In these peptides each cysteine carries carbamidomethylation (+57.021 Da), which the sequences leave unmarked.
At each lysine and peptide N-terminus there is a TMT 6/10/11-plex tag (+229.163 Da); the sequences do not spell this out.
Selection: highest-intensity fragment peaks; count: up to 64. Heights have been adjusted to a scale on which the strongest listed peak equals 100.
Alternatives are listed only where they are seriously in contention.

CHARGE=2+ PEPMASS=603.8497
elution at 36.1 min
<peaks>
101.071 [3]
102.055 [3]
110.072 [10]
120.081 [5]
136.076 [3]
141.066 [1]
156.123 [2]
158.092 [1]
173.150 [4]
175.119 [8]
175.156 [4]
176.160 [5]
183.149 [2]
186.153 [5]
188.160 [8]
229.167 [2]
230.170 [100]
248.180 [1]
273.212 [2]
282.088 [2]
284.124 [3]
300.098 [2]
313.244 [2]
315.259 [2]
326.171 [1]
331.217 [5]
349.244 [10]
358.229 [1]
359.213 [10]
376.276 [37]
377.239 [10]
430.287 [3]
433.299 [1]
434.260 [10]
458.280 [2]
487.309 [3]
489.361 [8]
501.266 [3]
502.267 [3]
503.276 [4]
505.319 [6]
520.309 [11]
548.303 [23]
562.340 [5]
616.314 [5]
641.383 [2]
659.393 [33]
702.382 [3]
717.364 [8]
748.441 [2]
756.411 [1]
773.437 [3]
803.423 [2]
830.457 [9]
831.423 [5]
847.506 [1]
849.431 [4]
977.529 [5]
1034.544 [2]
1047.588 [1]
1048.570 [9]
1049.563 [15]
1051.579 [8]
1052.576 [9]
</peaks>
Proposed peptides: {"FGNPGEK": "99%"}
Calculated monoisotopic mass: 1205.6810 Da | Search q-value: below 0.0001 | Neutral mass: 1205.685 Da
Peak annotations: {"376.276": "y1", "505.319": "y2", "562.340": "y3", "659.393": "y4", "773.437": "y5", "830.457": "y6", "377.239": "b1", "434.260": "b2", "548.303": "b3", "702.382": "b5", "831.423": "b6", "487.309": "y2-H2O", "641.383": "y4-H2O", "756.411": "y5-NH3", "349.244": "a1", "520.309": "a3", "803.423": "a6", "284.124": "internal PGE", "102.055": "imm. E", "120.081": "imm. F", "230.170": "cleaved tag"}

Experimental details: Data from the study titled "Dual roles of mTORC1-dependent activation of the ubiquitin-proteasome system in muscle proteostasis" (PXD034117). Organism(s): Mus musculus. Experimental condition: material: skeletal muscle. The protein sample was treated with trypsin for digestion. Source instrument: Q Exactive HF.